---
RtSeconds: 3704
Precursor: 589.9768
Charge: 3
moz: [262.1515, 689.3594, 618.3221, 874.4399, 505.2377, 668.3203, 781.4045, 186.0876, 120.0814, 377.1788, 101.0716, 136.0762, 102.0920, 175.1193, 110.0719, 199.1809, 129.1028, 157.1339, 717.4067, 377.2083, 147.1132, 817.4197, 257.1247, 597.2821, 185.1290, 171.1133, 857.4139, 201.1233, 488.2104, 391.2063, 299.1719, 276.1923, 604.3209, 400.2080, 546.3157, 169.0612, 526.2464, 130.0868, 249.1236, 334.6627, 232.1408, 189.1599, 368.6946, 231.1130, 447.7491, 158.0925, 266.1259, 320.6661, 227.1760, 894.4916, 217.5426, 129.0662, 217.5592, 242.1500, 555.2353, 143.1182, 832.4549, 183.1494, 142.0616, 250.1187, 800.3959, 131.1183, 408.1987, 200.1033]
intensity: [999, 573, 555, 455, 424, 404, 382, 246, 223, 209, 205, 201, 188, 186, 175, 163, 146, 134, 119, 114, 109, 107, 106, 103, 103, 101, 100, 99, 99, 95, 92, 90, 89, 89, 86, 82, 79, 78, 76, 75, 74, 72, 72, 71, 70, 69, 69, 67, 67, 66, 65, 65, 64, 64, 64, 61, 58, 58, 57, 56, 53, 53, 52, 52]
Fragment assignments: [(175.1193, "y_1 +R"), (262.1515, "y_2 +S"), (377.1788, "y_3 +D"), (505.2377, "y_4 +Q"), (618.3221, "y_5 +L"), (689.3594, "y_6 +A"), (817.4197, "y_7 +Q"), (874.4399, "y_8 +G"), (526.2464, "b_4"), (597.2821, "b_5 +A"), (668.3203, "b_6 +A"), (334.6627, "b_6^2"), (781.4045, "b_7 +L"), (391.2063, "b_7^2"), (894.4916, "b_8 +L"), (447.7491, "b_8^2"), (158.0925, "y_1-NH3"), (488.2104, "y_4-NH3"), (800.3959, "y_7-NH3"), (400.2080, "y_7-H2O^2"), (857.4139, "y_8-NH3"), (604.3209, "b_6-CH4SO"), (717.4067, "b_7-CH4SO"), (143.1182, "int LG-CO"), (157.1339, "int AL-CO"), (171.1133, "int LG"), (185.1290, "int AL"), (186.0876, "int GQ"), (199.1809, "int LL-CO"), (200.1033, "int QA"), (227.1760, "int LL"), (242.1500, "int LQ"), (257.1247, "int GQA"), (266.1259, "int HQ"), (299.1719, "int LGQ"), (408.1987, "int HQAA"), (101.0716, "imm Q"), (110.0719, "imm H")]
Ranked matches:
1. LM[Oxidation]HQAALLGQALQDSR (confidence 0.99)
Chemical formula: C74H126N24O24S | Bonds covered: 12 of 15 | Taxon: Homo sapiens | Measured neutral mass: 1766.909 Da | Order not fixed by the main ion series: L1-Q4

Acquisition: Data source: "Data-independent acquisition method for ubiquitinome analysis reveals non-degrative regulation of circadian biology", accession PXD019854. The sample was taken from Homo sapiens. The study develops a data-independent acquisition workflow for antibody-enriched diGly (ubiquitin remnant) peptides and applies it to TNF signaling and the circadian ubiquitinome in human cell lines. The peptides come from proteins digested with trypsin. Spectra were recorded on Q Exactive using HCD fragmentation.